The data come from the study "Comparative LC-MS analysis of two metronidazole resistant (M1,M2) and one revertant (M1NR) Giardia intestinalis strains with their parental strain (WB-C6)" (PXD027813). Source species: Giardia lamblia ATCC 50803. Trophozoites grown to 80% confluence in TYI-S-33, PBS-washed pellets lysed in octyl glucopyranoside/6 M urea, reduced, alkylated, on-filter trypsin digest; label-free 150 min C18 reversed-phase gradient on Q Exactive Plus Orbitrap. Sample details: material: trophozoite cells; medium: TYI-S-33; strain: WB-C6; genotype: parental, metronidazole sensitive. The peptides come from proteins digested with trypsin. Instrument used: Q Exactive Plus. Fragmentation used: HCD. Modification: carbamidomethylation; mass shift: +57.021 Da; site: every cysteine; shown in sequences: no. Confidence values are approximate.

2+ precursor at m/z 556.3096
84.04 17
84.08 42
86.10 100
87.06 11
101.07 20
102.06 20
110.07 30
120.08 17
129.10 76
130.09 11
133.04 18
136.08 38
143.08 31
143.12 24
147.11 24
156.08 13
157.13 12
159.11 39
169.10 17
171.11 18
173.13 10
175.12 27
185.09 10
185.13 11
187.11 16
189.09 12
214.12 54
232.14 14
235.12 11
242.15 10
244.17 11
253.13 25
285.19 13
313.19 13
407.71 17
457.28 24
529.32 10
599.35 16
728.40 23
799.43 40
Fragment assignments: 147.11 -> y1; 457.28 -> y5; 599.35 -> y7; 728.40 -> y8; 799.43 -> y9; 143.08 -> b2; 214.12 -> b3; 313.19 -> b4; 129.10 -> y1-H2O; 130.09 -> y1-NH3; 285.19 -> a4; 242.15 -> internal AAV; 84.04 -> Imm-E-H2O; 84.08 -> Imm-K-NH3; 102.06 -> Imm-E
Peptide matches:
#1 AAAVAEAAPAAAK | firm
Molecular formula: C48H82N14O16 | Calculated monoisotopic mass: 1110.6033 Da | Precursor mass error: +1.2 ppm | Intensity explained: 44% | Cleavages seen: 7 of 12 | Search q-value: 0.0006 | Specificity: one end was not made by the enzyme | Residues the ladder does not order: P9-A12